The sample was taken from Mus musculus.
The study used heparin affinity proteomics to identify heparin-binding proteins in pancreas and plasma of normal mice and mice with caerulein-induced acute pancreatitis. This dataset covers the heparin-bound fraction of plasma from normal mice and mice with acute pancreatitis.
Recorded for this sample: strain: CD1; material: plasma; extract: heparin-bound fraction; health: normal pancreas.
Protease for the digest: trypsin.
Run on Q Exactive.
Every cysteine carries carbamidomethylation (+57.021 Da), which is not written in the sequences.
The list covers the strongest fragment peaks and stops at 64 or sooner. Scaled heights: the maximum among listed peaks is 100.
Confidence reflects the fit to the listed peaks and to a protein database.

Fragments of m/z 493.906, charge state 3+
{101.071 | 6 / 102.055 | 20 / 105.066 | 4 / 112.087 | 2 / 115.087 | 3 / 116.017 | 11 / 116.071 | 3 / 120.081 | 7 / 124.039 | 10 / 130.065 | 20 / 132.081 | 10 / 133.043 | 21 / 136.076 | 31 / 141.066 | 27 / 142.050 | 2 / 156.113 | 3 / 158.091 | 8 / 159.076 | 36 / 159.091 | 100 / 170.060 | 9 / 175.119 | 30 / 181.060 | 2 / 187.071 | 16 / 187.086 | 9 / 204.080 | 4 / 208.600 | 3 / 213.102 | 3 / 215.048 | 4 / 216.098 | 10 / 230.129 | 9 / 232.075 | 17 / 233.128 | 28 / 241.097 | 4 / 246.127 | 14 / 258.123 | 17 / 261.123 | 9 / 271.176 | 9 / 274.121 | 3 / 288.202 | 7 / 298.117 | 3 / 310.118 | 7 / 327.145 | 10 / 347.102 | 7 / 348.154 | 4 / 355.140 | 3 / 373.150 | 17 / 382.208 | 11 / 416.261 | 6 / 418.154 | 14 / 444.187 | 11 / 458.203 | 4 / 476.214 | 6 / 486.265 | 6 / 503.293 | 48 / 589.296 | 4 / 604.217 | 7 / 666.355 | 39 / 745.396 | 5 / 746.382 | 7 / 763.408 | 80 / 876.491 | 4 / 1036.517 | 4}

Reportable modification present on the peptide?
No, there is none to report.

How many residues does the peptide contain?
It contains 12 residues.

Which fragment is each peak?
immonium Q at 101.071, immonium E at 102.055, immonium R-NH3 at 112.087, immonium C(cam) at 133.043, immonium Y at 136.076, y1-NH3+ at 158.091, a2+ at 159.076, immonium W at 159.091, y1+ at 175.119, b2+ at 187.071, int. AC-CO at 204.080, int. SQ at 216.098, int. WA-CO at 230.129, int. AC at 232.075, int. PY-CO at 233.128, int. CI-CO at 246.127, int. WA at 258.123, int. PY at 261.123, y2-NH3+ at 271.176, int. CI at 274.121, y2+ at 288.202, int. PYS at 348.154, b3-H2O+ at 355.140, b3+ at 373.150, y6++ at 382.208, y3+ at 416.261, int. WAC at 418.154, b4+ at 444.187, int. PYSQ at 476.214, y4-NH3+ at 486.265, y4+ at 503.293, int. PYSQL at 589.296, b5+ at 604.217, y5+ at 666.355, y6-H2O+ at 745.396, y6-NH3+ at 746.382, y6+ at 763.408, y7+ at 876.491, y8+ at 1036.517

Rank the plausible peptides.
1. GEWACIPYSQLR [99%]

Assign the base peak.
m/z 159.091 is immonium W: the immonium ion of tryptophan.

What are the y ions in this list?
y1, y2, y3, y4, y5, y6, y7 and y8.

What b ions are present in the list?
b2, b3, b4 and b5.